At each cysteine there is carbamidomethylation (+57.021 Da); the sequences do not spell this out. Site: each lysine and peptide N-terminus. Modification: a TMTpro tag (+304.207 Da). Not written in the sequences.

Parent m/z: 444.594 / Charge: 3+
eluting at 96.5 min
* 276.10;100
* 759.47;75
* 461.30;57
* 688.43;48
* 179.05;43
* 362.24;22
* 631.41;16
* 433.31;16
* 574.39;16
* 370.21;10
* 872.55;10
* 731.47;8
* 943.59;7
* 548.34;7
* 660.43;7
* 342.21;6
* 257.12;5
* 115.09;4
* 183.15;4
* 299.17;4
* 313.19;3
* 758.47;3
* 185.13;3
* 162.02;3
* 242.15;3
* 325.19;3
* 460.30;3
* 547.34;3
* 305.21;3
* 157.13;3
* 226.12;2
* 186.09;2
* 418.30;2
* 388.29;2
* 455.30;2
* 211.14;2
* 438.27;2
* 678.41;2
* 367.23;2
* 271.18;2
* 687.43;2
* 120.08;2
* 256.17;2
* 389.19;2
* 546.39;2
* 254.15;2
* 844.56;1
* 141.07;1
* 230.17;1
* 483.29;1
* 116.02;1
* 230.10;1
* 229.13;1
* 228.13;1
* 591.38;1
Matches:
1) GVLGGALAIPC (99%)
Mods: only the fixed ones
Monoisotopic mass: 1330.7603 Da
Share of listed intensity explained: 84%
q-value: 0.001
Protein: Brevican core protein (Bcan, P55068)
Protein positions: 46-56
Protein's organism: Rattus norvegicus
Peak identities: 157.13: internal AL-CO, 179.05: y1, 183.15: internal IP-CO, 185.13: internal AL, 186.09: internal GGA, 211.14: internal IP, 228.13: internal LGG, 242.15: internal GAL, 256.17: internal ALA, 276.10: y2, 299.17: internal LGGA, 305.21: whole tag, 313.19: internal GALA, 362.24: b1, 389.19: y3, 433.31: a2, 461.30: b2, 546.39: a3, 574.39: b3, 631.41: b4, 688.43: b5, 731.47: a6, 759.47: b6, 844.56: a7, 872.55: b7, 943.59: b8

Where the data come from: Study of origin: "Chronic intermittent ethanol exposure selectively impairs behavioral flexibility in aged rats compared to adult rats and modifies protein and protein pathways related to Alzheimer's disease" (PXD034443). Derived from Rattus norvegicus. Sample details: material: hippocampus; time: young adult (8 weeks old at start); tmt mix: ethanol gavage and water gavage rats; fraction: 12. Cleaved with trypsin. Instrument used: Q Exactive HF.